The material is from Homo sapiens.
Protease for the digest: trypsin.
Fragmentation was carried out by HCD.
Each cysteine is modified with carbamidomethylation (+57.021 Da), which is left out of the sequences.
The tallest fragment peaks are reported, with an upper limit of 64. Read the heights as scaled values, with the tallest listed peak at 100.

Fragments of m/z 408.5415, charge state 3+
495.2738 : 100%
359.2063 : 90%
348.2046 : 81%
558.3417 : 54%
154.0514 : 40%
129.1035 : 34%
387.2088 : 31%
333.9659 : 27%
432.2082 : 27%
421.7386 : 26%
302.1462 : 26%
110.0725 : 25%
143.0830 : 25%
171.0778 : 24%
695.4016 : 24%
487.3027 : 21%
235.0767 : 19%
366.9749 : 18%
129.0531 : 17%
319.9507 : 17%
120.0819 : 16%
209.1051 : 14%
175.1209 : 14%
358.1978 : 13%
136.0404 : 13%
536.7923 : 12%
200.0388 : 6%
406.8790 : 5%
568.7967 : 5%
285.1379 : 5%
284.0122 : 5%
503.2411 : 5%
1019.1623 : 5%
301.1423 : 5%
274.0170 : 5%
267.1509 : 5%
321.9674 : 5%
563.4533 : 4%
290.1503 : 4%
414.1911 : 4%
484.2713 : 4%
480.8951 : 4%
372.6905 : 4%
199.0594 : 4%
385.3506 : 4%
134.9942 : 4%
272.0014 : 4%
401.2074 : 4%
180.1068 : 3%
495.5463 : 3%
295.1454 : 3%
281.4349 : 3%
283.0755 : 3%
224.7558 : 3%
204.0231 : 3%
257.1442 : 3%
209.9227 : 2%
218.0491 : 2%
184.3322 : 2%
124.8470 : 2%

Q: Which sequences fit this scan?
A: SM[Oxidation]FFHAKPSR, 99%

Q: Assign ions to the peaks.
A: imm(H) 110.0725 | imm(F) 120.0819 | b2-64 171.0778 | y1 175.1209 | y3^2 180.1068 | internal HA 209.1051 | b2 235.0767 | internal FH-28 257.1442 | internal FF-28 267.1509 | internal FH 285.1379 | internal FF 295.1454 | y6^2 348.2046 | y3 359.2063 | p-64^3 387.2088 | y7^2 421.7386 | internal FFH 432.2082 | internal FHAK 484.2713 | y4 487.3027 | y8^2 495.2738 | internal FFHA 503.2411 | y9-64^2 536.7923 | y5 558.3417 | y9^2 568.7967 | y6 695.4016